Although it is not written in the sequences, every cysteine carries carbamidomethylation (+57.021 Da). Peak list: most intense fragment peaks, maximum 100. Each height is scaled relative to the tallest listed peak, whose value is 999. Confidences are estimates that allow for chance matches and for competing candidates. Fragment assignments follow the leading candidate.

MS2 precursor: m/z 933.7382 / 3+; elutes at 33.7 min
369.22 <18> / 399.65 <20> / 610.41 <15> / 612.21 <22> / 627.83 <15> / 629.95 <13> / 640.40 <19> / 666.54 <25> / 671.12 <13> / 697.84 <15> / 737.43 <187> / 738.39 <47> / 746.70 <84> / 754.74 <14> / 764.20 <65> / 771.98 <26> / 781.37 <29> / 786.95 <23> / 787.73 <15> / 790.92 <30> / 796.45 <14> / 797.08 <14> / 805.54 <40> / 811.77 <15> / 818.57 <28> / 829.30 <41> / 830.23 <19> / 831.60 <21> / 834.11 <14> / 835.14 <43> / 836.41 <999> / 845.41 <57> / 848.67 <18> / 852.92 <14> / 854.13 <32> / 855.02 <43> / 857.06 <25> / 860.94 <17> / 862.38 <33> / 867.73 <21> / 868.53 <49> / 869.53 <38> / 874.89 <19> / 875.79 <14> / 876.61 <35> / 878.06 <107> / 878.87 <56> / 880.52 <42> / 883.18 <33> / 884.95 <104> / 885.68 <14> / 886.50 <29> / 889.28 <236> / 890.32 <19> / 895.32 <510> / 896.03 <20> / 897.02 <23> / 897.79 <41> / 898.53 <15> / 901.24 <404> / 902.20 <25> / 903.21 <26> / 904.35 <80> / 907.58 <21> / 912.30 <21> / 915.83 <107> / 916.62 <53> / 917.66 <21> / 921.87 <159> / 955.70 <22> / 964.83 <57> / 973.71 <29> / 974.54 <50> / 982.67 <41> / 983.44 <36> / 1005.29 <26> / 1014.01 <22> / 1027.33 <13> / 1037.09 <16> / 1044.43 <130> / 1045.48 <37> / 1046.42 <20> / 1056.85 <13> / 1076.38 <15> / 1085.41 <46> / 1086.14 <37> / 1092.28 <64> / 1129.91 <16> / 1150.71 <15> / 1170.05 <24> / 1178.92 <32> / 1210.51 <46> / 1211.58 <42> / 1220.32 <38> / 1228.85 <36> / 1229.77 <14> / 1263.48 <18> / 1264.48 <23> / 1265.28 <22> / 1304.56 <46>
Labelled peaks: 612.21 = b7-H2O; 737.43 = y7; 738.39 = y7 iso1; 746.70 = b15²⁺ or y15²⁺; 805.54 = b18-H3PO4²⁺; 878.06 = y17²⁺; 889.28 = b19-NH3²⁺ or b19-H2O²⁺; 901.24 = precursor-H3PO4³⁺; 904.35 = y8; 907.58 = y9-H3PO4; 1044.43 = b11; 1045.48 = b11 iso1; 1085.41 = y21²⁺; 1210.51 = b13-H3PO4; 1211.58 = b13-H3PO4 iso1
Rank 1: AEAATGEGSRNPS(ph)PSSGASTS(ph)PPGPTLR
Match confidence: 80%
Next best: AEAATGEGSRNPSPS(ph)SGASTS(ph)PPGPTLR (confidence 15%)
Same sequence; the site is what is uncertain.
Neutral mass: 2798.193 Da

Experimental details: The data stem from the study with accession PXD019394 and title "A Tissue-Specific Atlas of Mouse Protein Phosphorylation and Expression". The sample was sourced from Mus musculus. The sample: run type: fraction series; material: testis; extract: phosphopeptides, SCX-IMAC enrichment; fraction: 5. Proteolytic enzyme: trypsin. For these measurements the instrument was LTQ Orbitrap and fragmentation was done by CID. The fragment scans are low resolution (about ±0.5 m/z).